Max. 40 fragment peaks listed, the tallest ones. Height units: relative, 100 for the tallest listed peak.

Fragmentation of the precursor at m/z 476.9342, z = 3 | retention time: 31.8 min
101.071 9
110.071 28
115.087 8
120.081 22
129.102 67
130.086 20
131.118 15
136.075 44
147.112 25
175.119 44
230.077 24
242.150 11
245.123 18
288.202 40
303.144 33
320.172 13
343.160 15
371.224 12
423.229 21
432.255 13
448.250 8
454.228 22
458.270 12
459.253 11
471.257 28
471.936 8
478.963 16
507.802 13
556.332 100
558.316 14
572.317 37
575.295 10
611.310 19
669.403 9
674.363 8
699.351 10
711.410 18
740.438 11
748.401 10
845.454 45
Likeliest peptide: KDNLIPCKEAGLK (confidence 0.90)
Mods: none
Chemical formula: C62H109N17O19S
Monoisotopic mass: 1427.7806 Da
Matched intensity: 31%
Bonds covered: 4 of 12
Protein: 55 kDa erythrocyte membrane protein (MPP1, Q00013)
Location: 173-185
Taxon: Homo sapiens
Residues the ladder does not order: K1-L4, C7-L12
Fragment assignments:
mz,ion
147.11,y1
748.40,y7
845.45,y8
423.23,y8(2+)
471.26,b4
129.10,y1-18
130.09,y1-17
371.22,y4-17
454.23,b4-17
242.15,int. AGL
343.16,int. DNL

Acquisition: The sample material stems from Homo sapiens. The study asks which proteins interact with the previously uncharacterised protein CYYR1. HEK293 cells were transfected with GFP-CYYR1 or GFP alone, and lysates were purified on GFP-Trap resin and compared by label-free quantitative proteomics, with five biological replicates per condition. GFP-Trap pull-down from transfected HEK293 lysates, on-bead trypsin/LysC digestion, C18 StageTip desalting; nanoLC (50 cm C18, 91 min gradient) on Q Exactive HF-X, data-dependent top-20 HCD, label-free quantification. Conditions of this sample: strain: HEK293; material: cell lysate; extract: GFP-Trap affinity pull-down. Digestion protease: trypsin. Acquisition: HCD on Q Exactive HF-X.